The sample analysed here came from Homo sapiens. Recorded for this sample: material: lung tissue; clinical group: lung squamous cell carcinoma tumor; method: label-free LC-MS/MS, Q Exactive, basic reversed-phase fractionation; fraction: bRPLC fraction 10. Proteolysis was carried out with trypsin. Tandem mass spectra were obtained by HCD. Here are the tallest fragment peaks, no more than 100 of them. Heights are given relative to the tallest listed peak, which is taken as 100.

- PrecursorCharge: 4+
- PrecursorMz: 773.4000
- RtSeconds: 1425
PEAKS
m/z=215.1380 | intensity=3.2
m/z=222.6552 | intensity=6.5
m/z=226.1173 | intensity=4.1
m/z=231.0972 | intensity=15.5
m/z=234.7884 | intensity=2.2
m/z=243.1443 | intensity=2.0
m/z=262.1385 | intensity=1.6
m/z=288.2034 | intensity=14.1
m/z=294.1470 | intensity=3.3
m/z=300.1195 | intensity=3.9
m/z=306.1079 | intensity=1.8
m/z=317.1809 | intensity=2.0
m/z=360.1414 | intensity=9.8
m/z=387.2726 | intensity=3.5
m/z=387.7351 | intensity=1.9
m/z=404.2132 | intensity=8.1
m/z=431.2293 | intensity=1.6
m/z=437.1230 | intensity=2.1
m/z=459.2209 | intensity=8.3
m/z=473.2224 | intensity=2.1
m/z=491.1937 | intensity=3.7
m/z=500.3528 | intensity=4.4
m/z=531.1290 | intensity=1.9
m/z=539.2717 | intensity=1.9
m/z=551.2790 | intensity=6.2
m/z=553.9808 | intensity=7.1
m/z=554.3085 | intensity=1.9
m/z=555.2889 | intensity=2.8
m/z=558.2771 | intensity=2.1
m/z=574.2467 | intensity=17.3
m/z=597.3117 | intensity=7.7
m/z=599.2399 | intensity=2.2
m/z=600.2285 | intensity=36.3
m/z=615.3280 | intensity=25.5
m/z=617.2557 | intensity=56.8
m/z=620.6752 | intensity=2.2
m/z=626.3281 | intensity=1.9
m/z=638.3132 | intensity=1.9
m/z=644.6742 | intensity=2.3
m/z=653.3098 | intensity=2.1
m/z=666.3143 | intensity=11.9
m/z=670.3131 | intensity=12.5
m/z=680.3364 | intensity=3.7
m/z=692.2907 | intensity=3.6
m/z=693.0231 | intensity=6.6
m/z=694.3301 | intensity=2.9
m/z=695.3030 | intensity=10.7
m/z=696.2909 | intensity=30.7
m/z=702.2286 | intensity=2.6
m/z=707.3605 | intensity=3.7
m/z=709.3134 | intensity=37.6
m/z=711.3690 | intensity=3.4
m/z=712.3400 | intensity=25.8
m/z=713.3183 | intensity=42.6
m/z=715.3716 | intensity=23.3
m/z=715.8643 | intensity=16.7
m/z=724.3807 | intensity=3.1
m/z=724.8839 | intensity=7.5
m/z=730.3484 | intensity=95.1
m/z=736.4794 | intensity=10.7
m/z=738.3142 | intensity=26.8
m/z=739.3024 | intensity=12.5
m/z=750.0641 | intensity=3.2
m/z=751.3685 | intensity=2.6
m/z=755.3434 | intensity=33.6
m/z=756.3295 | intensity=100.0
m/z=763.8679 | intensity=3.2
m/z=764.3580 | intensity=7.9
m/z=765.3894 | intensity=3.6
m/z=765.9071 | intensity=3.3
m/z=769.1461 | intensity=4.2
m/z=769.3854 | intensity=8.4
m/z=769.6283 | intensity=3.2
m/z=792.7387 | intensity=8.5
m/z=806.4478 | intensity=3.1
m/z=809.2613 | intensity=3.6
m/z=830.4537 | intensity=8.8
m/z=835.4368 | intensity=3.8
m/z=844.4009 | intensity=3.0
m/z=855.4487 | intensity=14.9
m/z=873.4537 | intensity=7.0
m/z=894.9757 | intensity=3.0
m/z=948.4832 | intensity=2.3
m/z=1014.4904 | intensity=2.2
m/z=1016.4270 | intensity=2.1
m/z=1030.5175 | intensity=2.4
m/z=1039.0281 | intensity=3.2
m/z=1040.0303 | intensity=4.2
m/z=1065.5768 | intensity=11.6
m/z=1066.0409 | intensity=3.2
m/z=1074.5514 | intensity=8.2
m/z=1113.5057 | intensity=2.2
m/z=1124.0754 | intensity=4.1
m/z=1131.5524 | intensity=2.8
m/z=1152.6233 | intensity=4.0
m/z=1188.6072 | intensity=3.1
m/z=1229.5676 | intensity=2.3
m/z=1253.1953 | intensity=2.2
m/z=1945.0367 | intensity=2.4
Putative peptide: TEELNKEVASNSELVQSSRSEVTELRR
Match confidence: secure, 99%
Monoisotopic mass: 3089.5589 Da
Precursor mass error: +3.9 ppm
Intensity explained: 28%
Cleavages seen: 14 of 26
Measured neutral mass: 3089.571 Da
Order taken from the database: T1-E2, N11-S12, L14-V15, Q16-S20, E21-E24, L25-R27
What each peak is:
- 222.66: y3²⁺
- 231.10: b2
- 360.14: b3
- 473.22: b4
- 551.28: b10²⁺
- 553.98: y14³⁺
- 693.02: y18³⁺
- 715.37: b6
- 715.86: y12-NH3²⁺
- 724.38: y12²⁺
- 730.35: b20³⁺
- 763.87: b14-H2O²⁺
- 764.36: b14-NH3²⁺
- 769.15: precursor-NH3⁴⁺
- 792.74: y21³⁺
- 830.45: y14²⁺
- 835.44: y22³⁺
- 844.40: b7
- 873.45: y23³⁺
- 894.98: y15²⁺
- 1014.49: b9
- 1030.52: y18-NH3²⁺
- 1039.03: y18²⁺
- 1066.04: y19-NH3²⁺
- 1074.55: y19²⁺
- 1124.08: y20²⁺
- 1188.61: y21²⁺